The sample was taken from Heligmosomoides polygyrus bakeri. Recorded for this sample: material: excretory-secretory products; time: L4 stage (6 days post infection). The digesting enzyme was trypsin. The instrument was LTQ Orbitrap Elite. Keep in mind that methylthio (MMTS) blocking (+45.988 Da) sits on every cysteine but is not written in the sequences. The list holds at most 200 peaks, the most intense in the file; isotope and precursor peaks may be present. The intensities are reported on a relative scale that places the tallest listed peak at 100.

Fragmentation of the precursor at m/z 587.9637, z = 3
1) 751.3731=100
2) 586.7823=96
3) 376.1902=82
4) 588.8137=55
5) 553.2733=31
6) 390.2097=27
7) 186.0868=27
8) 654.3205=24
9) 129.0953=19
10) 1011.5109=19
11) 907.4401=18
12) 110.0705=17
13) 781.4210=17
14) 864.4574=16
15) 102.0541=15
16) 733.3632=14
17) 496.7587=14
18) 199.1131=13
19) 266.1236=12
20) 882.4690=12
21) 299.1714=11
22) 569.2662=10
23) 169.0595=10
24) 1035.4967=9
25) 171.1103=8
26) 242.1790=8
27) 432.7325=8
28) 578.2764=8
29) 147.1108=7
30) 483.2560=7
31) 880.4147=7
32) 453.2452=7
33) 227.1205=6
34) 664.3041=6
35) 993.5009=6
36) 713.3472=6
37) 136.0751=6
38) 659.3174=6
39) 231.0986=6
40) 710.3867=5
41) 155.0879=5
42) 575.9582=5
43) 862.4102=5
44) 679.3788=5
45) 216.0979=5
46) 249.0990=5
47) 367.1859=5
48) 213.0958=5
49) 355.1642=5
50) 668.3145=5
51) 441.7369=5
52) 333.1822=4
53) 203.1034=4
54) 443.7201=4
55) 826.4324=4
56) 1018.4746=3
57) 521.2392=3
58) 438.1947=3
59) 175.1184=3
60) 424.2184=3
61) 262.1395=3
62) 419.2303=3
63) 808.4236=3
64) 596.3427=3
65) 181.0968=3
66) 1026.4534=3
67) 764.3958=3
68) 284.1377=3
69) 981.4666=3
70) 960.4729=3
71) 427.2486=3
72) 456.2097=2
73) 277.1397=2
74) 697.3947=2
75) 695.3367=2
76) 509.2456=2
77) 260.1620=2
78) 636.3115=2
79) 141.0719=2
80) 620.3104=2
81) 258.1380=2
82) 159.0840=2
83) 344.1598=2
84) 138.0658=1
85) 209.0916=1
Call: GQLKPEGATEPTYGASR
Posterior probability: 99%
Modifications: none
Molecular formula: C75H120N22O27
Source protein: Fumarylacetoacetase (HPBE_LOCUS13719, A0A3P8DN73)
Neutral mass: 1760.869 Da
Explained peaks:
751.3731: y(7)
376.1902: y(7)^2
553.2733: y(5)
390.2097: y(4)
186.0868: b(2)
654.3205: y(6)
1011.5109: b(10)
781.4210: b(8)
864.4574: b(9)-H2O
102.0541: E immonium
733.3632: y(7)-H2O
882.4690: b(9)
299.1714: b(3)
169.0595: b(2)-NH3
432.7325: b(9)-H2O^2
880.4147: y(8)
993.5009: b(10)-H2O
136.0751: Y immonium
231.0986: int TE
710.3867: b(7)
862.4102: y(8)-H2O
216.0979: int GAS
367.1859: y(7)-H2O^2
355.1642: int PEGA
668.3145: y(13)^2
441.7369: b(9)^2
203.1034: int TE-CO
175.1184: y(1)
764.3958: b(8)-NH3
981.4666: y(9)
456.2097: int PEGAT
277.1397: y(5)^2
636.3115: y(6)-H2O